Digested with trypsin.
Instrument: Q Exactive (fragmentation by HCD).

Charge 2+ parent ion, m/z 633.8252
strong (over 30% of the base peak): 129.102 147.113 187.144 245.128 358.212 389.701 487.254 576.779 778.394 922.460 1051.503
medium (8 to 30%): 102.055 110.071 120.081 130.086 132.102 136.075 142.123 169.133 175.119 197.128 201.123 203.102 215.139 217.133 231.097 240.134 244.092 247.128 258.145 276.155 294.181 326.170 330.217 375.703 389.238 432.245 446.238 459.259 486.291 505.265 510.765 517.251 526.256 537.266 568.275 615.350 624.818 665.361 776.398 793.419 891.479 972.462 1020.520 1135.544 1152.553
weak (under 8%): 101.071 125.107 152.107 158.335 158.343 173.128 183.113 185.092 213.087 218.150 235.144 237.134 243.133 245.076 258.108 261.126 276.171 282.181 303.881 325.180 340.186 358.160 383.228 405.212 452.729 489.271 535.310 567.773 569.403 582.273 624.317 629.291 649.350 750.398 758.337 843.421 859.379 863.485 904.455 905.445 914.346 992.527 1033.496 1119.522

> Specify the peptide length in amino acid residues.
Residue count: 10.

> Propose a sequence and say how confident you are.
HRLQNEIEDL - 99%

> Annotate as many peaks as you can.
y1	132.10
y2	247.13
b4	535.31
b5	649.35
b5^2	325.18
b6	778.39
b6^2	389.70
b7	891.48
b7^2	446.24
b8	1020.52
b8^2	510.77
b9	1135.54
b9^2	568.28
y3-18	358.16
b2-18	276.16
b3-18	389.24
a6	750.40
a7	863.49
a8	992.53
precursor-18^2	624.82
imm(Q)	101.07
imm(E)	102.06
imm(H)	110.07

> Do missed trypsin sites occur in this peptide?
1 altogether: after R2.

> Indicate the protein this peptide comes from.
Myosin-6 (MYH6, P13533), residues 1421 to 1430 (not unique: other genes encoding it, 1).